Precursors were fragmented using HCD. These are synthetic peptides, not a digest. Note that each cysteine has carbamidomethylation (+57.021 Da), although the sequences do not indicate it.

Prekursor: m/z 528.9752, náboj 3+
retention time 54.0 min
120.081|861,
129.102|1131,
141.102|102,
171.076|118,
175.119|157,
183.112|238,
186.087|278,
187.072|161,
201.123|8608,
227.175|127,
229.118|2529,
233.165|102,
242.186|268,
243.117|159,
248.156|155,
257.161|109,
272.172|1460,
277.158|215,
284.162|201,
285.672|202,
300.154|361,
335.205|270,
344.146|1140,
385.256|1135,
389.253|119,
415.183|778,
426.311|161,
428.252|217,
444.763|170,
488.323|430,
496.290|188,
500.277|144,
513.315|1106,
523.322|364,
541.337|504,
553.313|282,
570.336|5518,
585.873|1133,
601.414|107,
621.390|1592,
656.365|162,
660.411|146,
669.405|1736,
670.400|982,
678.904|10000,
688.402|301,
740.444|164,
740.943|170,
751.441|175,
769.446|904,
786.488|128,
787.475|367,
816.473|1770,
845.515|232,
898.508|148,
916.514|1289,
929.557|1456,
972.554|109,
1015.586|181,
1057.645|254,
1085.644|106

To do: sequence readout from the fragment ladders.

The precursor m/z of 528.9752 at charge 3+ translates to a neutral mass of 1583.904 Da.

y ladder, starting at 19.018 for water plus a proton, read from the C-terminus:
y1 175.119: +156.101 = R
y2 272.172: +97.053 = P
y3 385.256: +113.084 = L/I
y4 513.315: +128.059 = Q
y5 570.336: +57.021 = G
y6 669.405: +99.069 = V
y7 816.473: +147.068 = F
y8 929.557: +113.084 = L/I
y9 1057.645: +128.088 = K
Subtract the last y ion from the whole peptide (MH+): 527.27 = unidentified residues

b ladder, starting at 1.007 for a proton, read from the N-terminus:
b2 229.118: +228.111 = a gap consistent with D + L/I, or E + V, or M + P
b3 344.146: +115.028 = D
b4 415.183: +71.037 = A
b6 656.365: +241.182 = a gap consistent with K + L/I
b7 769.446: +113.081 = L/I
b8 916.514: +147.068 = F
b9 1015.586: +99.072 = V

b 415.183 plus y 1057.645 differs from the neutral mass plus two protons by 113.09 = L/I

Together the steps give <gap 228.111>DALKLFVGQLPR, with each open stretch written as its mass. L is written for L/I.

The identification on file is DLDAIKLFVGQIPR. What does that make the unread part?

- DL: calculated 228.111, observed 228.111
Its calculated mass is 1583.904 Da, and the precursor gives 1583.904.

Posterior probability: 99%
Identified fragments:
175.119	y1
272.172	y2
385.256	y3
513.315	y4
257.161	y4 2+
570.336	y5
285.672	y5 2+
669.405	y6
335.205	y6 2+
816.473	y7
929.557	y8
1057.645	y9
585.873	y10 2+
621.390	y11 2+
678.904	y12 2+
229.118	b2
344.146	b3
415.183	b4
656.365	b6
769.446	b7
916.514	b8
1015.586	b9
496.290	y4-NH3
553.313	y5-NH3
277.158	y5-NH3 2+
751.441	b7-H2O
898.508	b8-H2O
201.123	a2
186.087	int(GQ)
187.072	int(DA)
242.186	int(IK)
300.154	int(LDA)
389.253	int(KLF)
426.311	int(AIKL)
428.252	int(DAIK)
488.323	int(KLFV)
120.081	imm(F)